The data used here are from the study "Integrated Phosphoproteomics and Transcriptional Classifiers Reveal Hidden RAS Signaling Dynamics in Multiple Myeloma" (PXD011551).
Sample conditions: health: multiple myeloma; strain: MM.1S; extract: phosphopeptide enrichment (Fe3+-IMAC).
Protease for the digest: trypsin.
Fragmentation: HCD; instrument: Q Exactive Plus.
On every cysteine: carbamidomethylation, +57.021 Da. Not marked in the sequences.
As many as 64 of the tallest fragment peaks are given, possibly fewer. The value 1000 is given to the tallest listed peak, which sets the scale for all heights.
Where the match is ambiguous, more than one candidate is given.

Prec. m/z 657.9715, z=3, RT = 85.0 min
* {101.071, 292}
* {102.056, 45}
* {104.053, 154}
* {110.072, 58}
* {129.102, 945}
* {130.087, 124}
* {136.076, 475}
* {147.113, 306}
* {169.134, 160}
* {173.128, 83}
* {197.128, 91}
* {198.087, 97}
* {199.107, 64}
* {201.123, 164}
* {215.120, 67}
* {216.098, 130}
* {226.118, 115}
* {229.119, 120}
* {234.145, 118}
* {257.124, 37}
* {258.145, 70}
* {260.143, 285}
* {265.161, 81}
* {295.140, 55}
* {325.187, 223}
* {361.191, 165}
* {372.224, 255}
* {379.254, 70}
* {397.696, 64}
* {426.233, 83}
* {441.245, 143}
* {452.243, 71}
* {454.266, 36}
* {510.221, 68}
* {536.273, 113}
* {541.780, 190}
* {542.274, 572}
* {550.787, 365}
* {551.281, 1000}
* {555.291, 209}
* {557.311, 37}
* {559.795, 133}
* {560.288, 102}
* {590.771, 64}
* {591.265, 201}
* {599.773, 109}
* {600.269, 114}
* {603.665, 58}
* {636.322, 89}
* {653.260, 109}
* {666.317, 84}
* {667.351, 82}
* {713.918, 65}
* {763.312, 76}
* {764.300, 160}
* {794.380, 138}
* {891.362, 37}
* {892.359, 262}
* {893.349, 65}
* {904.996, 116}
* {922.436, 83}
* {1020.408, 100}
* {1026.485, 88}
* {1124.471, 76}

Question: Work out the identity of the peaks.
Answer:
y1+	147.113
y3+	372.224
y5+	653.260
y9+	1124.471
b2+	260.143
b3+	361.191
b5+	557.311
y1-H2O+	129.102
y1-NH3+	130.087
y2-NH3+	258.145
y4-H3PO4+	441.245
y5-H3PO4+	555.291
y6-H2O+	763.312
y6-NH3+	764.300
y7-NH3+	892.359
y8-NH3+	1020.408
y8-H2O++	510.221
internal PVQ	325.187
internal TPVQ	426.233
Q immonium	101.071
M immonium	104.053
Y immonium	136.076

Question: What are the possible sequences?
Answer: MKTPVQYSQQQNS(ph)PQK, 99%

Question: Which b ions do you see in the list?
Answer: b2, b3 and b5.